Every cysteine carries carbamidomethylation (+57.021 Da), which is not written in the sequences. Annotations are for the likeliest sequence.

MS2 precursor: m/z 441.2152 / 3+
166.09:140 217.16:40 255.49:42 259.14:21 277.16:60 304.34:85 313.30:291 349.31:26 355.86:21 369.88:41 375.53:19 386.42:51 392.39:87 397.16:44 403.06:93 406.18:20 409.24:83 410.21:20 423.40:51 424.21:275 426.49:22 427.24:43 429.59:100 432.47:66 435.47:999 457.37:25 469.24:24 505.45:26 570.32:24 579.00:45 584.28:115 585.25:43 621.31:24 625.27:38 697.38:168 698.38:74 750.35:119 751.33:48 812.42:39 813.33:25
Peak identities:
ion	m/z
y1	166.09
b5-18^2	304.34
b5^2 or y2	313.30
y5^2	349.31
b6^2	369.88
y9^3	403.06
b3	409.24
b3+i	410.21
b7^2	427.24
precursor-18^3	435.47
y7^2	457.37
y3	469.24
b8^2	505.45
b9^2	579.00
y4	584.28
y4+i	585.25
b5	625.27
y5	697.38
y5+i	698.38
y6	812.42
y6+i	813.33
Rank 1: DRHTDLDRFF
Estimated confidence: 99%
PTMs: none
Elemental formula: C58H84N18O18
Precursor error: +2.0 ppm
Matched intensity: 68%
Order not shown by the fragments: R2-H3

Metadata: The sample was sourced from Homo sapiens. Enzyme used for proteolysis: chymotrypsin. Precursors were fragmented using CID. Fragments were measured at unit resolution, so match them within 0.5 m/z.